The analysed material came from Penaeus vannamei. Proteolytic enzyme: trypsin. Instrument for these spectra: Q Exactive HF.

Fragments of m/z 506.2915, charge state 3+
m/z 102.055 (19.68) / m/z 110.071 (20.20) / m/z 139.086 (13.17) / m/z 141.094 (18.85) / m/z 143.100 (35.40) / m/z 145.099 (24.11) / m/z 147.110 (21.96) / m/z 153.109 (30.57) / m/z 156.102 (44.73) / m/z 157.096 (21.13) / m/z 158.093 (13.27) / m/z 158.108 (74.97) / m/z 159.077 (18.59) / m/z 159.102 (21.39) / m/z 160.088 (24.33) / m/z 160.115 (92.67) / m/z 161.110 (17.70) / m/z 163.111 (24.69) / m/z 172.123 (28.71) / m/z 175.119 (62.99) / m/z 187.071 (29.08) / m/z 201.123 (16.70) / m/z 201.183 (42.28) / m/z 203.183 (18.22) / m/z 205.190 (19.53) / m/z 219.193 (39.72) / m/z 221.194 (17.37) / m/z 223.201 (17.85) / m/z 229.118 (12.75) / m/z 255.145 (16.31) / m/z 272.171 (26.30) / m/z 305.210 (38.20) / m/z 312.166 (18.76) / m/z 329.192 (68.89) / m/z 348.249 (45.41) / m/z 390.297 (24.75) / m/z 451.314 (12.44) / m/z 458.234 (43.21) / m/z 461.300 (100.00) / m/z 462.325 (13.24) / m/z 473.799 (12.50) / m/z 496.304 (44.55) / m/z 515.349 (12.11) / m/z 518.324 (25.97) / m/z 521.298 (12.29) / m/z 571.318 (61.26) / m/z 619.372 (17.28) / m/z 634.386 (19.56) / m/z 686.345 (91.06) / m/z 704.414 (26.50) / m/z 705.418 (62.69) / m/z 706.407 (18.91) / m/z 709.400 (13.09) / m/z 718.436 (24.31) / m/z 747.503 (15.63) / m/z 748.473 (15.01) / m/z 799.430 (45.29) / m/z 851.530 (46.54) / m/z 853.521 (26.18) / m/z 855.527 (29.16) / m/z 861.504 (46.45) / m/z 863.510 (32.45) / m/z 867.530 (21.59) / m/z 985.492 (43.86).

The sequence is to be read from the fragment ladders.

Neutral mass 1515.853 Da (precursor m/z 506.2915, 3+).

y-ion series, C-terminus onward, starting at 19.018 (water plus a proton):
y1 175.119: +156.101 = R
y2 272.171: +97.052 = P
y3 329.192: +57.021 = G
y4 458.234: +129.042 = E
y5 571.318: +113.084 = L/I
y6 686.345: +115.027 = D
y7 799.430: +113.085 = L/I
y ion 985.492: +186.062 = tentatively W, or A + D, or E + G, order unknown
From the end of the y ladder to the whole peptide (MH+): 531.37 = tentatively K(+304.21) + V, order unknown

So far the sequence reads [gap 531.37][gap 186.062]LDLEGPR, with masses in place of the unread parts. I and L are not distinguished.

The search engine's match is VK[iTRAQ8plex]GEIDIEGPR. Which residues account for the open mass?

VK[iTRAQ8plex] weighs 531.369, for the gap of 531.37.
GE weighs 186.064, for the gap of 186.062.
The whole peptide comes to 1515.856 Da, against 1515.853 measured.

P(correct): 0.99
Peaks accounted for:
mz,ion
175.119,y1
272.171,y2
329.192,y3
458.234,y4
571.318,y5
686.345,y6
799.430,y7
985.492,y9
709.400,y10++
718.436,b4
158.093,y1-NH3
255.145,y2-NH3
312.166,y3-NH3
515.349,b2-NH3
619.372,K[iTRAQ8plex]GE internal
102.055,E immonium
305.210,cleaved tag